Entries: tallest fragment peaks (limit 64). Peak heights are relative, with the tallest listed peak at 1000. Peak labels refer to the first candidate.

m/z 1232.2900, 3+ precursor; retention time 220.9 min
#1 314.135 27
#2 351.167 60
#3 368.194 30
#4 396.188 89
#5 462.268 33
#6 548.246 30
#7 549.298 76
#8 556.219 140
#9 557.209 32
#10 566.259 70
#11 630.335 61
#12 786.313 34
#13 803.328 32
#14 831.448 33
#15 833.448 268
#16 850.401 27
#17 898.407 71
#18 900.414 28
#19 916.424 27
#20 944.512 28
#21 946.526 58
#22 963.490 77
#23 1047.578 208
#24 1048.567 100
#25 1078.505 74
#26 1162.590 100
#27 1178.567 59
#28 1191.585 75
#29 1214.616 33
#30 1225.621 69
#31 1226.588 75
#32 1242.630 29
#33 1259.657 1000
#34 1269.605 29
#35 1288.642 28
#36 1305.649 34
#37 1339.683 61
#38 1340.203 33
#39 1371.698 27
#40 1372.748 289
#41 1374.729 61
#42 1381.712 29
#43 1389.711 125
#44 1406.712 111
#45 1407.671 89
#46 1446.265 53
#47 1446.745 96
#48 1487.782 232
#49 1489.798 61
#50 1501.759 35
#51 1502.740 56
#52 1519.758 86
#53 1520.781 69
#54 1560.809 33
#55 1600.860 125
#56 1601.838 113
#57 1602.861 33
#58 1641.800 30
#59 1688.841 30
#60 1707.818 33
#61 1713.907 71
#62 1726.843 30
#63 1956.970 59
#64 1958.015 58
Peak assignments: 462.268: y4, 549.298: y5 +S, 833.448: y8 +GNL, 946.526: y9 +I, 1047.578: y10 +T, 1162.590: y11 +D, 1259.657: y12 +P, 630.335: y12++, 1372.748: y13 +L, 1487.782: y14 +D, 1600.860: y15 +L, 1713.907: y16 +L, 1225.621: y22++, 1389.711: y25++ +TNL, 1446.265: y26++ +I, 1560.809: y28++ +TQ, 803.328: b7, 916.424: b8 +I, 1242.630: y12-NH3, 1501.759: y27-NH3++, 1688.841: y30-H2O++, 396.188: b4-H2O, 556.219: b5-H2O, 557.209: b5-NH3, 786.313: b7-NH3, 898.407: b8-H2O, 1226.588: b11-H2O, 1707.818: b31-H2O++, 314.135: int. PDT
Best candidate: EIGNC(cam)TQITNLDLQHNELLDLPDTIGNLSSLSR via the M+1 peak (0.90)
Formula: C155H257N45O57S; Calculated mass: 3692.8316 Da; Order not shown by the fragments: E1-C5, T6-Q7, T9-L11, D12-E17, G26-L28, S30-R33

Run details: Source organism: Homo sapiens. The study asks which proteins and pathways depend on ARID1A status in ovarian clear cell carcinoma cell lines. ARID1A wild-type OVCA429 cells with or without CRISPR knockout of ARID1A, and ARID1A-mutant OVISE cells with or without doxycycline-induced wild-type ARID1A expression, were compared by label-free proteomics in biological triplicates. Protease: trypsin. Fragmentation: HCD.